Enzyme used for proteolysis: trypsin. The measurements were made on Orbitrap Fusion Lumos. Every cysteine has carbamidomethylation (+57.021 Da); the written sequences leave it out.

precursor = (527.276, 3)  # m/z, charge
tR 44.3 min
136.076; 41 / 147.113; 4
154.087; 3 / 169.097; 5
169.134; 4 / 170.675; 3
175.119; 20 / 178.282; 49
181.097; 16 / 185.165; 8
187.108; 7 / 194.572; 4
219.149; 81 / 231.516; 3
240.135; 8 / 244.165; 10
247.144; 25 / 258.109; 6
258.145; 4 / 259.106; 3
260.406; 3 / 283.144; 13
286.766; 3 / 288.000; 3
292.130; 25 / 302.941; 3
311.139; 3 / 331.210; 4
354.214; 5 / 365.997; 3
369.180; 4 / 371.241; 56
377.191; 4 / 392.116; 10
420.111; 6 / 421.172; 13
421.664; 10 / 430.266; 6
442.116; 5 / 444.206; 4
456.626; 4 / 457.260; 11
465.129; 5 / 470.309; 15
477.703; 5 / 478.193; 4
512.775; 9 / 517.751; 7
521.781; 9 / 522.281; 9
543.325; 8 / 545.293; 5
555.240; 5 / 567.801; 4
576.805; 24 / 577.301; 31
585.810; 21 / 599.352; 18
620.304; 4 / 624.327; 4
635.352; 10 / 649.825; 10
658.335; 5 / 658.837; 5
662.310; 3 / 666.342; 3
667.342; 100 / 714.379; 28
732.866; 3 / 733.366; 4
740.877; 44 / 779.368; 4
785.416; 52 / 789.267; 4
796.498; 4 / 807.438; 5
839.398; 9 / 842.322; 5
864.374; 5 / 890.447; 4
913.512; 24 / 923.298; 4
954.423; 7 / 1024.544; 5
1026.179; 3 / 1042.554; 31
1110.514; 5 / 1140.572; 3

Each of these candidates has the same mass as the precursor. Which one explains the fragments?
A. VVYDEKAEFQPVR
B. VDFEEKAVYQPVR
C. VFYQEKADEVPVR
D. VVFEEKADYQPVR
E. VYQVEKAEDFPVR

C, i.e. VFYQEKADEVPVR.

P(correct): 0.99
Fragment annotation: 175.119 is y1 | 371.241 is y3 | 470.309 is y4 | 599.352 is y5 | 714.379 is y6 | 785.416 is y7 | 913.512 is y8 | 457.260 is y8 2+ | 1042.554 is y9 | 521.781 is y9 2+ | 585.810 is y10 2+ | 667.342 is y11 2+ | 740.877 is y12 2+ | 247.144 is b2 | 1110.514 is b9 | 354.214 is y3-NH3 | 1024.544 is y9-H2O | 512.775 is y9-H2O 2+ | 576.805 is y10-H2O 2+ | 577.301 is y10-NH3 2+ | 658.335 is y11-H2O 2+ | 219.149 is a2 | 240.135 is int(EK-H2O) | 258.109 is int(QE) | 258.145 is int(EK) | 283.144 is int(FY-CO) | 292.130 is int(YQ) | 311.139 is int(FY) | 421.172 is int(YQE) | 444.206 is int(EKAD) | 136.076 is imm Y | 522.281 is y9 2+ isotope | 658.837 is y11-H2O 2+ isotope